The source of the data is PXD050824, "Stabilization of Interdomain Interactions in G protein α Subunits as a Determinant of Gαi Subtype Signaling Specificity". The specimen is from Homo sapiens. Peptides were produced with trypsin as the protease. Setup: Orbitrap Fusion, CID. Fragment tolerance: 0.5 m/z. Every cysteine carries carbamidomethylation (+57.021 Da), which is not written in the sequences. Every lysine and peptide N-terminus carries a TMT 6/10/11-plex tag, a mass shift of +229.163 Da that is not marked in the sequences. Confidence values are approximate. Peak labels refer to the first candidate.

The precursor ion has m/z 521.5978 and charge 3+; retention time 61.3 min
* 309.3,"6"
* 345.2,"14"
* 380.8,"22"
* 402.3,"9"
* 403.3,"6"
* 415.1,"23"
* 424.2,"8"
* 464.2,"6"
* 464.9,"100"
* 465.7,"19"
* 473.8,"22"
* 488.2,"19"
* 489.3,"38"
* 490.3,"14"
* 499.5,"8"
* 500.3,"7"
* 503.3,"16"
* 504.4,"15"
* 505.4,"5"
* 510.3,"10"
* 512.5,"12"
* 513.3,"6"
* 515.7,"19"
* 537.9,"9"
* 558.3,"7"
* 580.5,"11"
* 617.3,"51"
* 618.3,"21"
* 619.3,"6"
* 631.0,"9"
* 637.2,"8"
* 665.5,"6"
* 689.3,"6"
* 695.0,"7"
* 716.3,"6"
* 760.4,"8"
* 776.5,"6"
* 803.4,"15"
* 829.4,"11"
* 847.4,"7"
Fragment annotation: 489.3 is y4; 617.3 is y5; 309.3 is y5^2; 716.3 is y6; 803.4 is y7; 503.3 is y9^2; 558.3 is b3; 689.3 is b4; 760.4 is b5; 847.4 is b6; 424.2 is b6^2; 473.8 is b7^2; 537.9 is b8^2; 631.0 is b10^2; 695.0 is b11^2; 829.4 is b6-18; 464.9 is b7-18^2; 402.3 is y7^2 or a2; 515.7 is precursor-18^3; 490.3 is y4+i; 618.3 is y5+i
Peptide: AEQMASVQN[+0.9840]AQR
Confidence: 50%
Could also be: AEQMASVQ[+0.9840]NAQR - 25%; AEQMASVQNAQ[+0.9840]R - 20%
The peaks do not settle the modification site.
Source protein: Tight junction protein 2 (TJP2, Q9UDY2)